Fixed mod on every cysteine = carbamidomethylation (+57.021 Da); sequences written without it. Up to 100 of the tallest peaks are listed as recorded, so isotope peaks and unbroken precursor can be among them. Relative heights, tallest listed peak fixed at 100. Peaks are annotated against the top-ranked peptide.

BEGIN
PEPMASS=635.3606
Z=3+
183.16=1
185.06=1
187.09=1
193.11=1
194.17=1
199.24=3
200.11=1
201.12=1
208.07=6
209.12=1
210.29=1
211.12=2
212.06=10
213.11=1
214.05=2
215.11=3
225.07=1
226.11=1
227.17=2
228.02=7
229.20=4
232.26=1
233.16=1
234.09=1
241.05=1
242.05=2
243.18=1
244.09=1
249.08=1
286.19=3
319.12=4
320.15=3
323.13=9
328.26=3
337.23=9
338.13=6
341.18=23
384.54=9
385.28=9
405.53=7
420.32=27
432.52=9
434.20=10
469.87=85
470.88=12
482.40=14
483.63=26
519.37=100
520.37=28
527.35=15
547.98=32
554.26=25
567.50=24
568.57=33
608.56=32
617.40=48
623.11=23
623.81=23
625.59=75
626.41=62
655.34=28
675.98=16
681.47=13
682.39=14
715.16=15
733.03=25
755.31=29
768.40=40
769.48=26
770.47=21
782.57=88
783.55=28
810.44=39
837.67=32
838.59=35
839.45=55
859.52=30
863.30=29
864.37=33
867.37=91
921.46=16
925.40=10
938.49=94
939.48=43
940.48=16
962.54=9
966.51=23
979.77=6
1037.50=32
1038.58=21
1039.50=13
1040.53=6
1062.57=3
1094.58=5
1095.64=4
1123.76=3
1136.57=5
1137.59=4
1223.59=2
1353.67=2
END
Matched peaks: y2 +GK[Label:13C(6)15N(2)] at 212.06 | y5 +NVE at 554.26 | y6 +Q at 682.39 | y7 +Q at 810.44 | y7++ at 405.53 | y8 +G at 867.37 | y8++ at 434.20 | y9 +V at 966.51 | y9++ at 483.63 | y11 +AV at 1136.57 | y11++ at 568.57 | y12++ +I at 625.59 | b2 +IN at 228.02 | b6 at 655.34 | b6++ at 328.26 | b7 +I at 768.40 | b8 +A at 839.45 | b8++ at 420.32 | b9 +V at 938.49 | b9++ at 469.87 | b10 +V at 1037.50 | b10++ at 519.37 | b11 +G at 1094.58 | b11++ at 547.98 | b13++ +QQ at 675.98 | b14++ +N at 733.03 | b9-NH3 at 921.46 | b3-H2O or y3-H2O at 323.13 | y3 or b3 at 341.18 | y15++ or b15++ at 782.57 | b9 iso1 at 939.48 | b10 iso1 at 1038.58 | b11 iso1 at 1095.64 | y11 iso1 at 1137.59
Likeliest peptide: INISQVIAVVGQQNVEGK[Label:13C(6)15N(2)]
Estimated confidence: almost certain, 99%
PTMs: a heavy SILAC label on K18
Chemical formula: C76[13C]6H142N22[15N]2O27
Intensity explained: 60%
From protein: DNA-directed RNA polymerase II subunit RPB1 (POLR2A, P24928)
Residues: 779-796
Neutral mass: 1903.060 Da
Stretches of unproven order: I1-N2, I3-V6, V15-E16, G17-K18

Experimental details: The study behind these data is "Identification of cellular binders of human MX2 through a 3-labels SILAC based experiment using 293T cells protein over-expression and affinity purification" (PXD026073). The biological material was derived from Homo sapiens. Recorded for this sample: strain: 293T; material: cell lysate; extract: streptavidin affinity purification. Protease: trypsin. The spectra were recorded on LTQ Orbitrap Velos. MS2 resolution: low (0.5 m/z tolerance).